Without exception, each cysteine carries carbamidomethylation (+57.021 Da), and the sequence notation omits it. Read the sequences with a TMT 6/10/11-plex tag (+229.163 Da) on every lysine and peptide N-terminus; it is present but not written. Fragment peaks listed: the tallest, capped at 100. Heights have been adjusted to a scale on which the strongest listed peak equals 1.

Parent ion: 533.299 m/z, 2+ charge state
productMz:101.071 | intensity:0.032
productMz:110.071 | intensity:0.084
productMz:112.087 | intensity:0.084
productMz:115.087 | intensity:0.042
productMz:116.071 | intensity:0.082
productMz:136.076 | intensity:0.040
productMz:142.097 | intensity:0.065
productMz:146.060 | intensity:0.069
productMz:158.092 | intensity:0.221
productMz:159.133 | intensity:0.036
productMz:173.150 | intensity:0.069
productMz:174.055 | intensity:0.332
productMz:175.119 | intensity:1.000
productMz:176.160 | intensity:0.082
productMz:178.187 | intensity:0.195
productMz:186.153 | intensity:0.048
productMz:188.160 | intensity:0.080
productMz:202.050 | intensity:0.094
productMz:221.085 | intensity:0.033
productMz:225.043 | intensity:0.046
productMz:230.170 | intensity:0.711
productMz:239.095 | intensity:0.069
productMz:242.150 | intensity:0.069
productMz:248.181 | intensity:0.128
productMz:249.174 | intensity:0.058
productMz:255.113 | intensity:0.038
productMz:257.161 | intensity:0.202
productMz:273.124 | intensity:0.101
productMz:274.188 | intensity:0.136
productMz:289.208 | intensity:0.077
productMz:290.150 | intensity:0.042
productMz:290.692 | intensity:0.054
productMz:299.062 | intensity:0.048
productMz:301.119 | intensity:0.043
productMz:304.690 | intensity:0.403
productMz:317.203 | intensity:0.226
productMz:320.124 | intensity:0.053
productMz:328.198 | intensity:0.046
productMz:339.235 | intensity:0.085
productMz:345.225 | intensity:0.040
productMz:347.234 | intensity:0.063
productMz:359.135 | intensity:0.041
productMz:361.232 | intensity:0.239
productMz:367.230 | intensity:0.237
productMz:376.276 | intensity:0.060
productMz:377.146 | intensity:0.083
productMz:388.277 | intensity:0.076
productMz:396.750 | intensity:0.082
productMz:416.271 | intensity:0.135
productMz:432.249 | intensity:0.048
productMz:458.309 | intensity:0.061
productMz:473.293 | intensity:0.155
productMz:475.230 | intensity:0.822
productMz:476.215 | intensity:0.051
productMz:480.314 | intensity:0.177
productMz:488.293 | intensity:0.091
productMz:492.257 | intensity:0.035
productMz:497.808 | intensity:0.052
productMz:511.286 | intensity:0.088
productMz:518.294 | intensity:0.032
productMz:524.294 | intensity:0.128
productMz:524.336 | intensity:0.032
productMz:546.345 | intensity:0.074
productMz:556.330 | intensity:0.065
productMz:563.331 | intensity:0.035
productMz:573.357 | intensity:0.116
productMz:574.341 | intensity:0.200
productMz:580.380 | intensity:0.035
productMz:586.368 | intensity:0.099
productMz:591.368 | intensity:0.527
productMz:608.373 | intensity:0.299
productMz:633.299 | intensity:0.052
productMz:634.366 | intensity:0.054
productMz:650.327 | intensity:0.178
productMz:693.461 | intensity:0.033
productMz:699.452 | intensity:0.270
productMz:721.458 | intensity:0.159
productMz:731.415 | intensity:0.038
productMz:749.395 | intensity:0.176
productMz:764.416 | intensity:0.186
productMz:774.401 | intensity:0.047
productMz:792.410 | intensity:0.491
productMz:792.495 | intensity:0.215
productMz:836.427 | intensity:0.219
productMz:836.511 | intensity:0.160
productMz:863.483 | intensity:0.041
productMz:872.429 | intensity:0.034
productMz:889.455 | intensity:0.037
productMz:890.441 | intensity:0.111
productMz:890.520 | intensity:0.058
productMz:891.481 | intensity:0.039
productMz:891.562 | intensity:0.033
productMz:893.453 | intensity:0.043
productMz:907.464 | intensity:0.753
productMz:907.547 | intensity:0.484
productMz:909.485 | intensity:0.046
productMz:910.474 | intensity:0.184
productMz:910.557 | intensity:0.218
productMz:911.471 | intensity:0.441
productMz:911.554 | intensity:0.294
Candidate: SVGTW[Dioxidation]VR - 0.90
PTMs: dioxidation on W5
Monoisotopic mass: 1064.5817 Da
Share of listed intensity explained: 39%
Backbone bonds with an ion: 6 of 6
Order not fixed by the main ion series: none
Assigned peaks: R-NH3 immonium = 112.087 | y_1-NH3 = 158.092 | y_1 = 175.119 | cleaved tag = 230.170 | y_2-NH3 = 257.161 | y_2 = 274.188 | a_1 = 289.208 | b_1 = 317.203 | GTW[Dioxidation]-H2O internal = 359.135 | GTW[Dioxidation] internal = 377.146 | a_2 = 388.277 | b_2 = 416.271 | b_3 = 473.293 | y_3-NH3 = 475.230 | VGTW[Dioxidation] internal = 476.215 | y_3 = 492.257 | precursor-H2O²⁺ = 524.294 | a_4 = 546.345 | b_4-H2O = 556.330 | b_4 = 574.341 | y_5-NH3 = 633.299 | y_5 = 650.327 | y_6 = 749.395 | a_5 = 764.416 | b_5-H2O = 774.401 | b_5 = 792.410 | a_6 = 863.483 | b_6 = 891.481

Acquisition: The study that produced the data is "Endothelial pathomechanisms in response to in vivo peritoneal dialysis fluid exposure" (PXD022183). The biological material was derived from Homo sapiens. Digestion: trypsin. Spectra were recorded on Q Exactive using HCD fragmentation.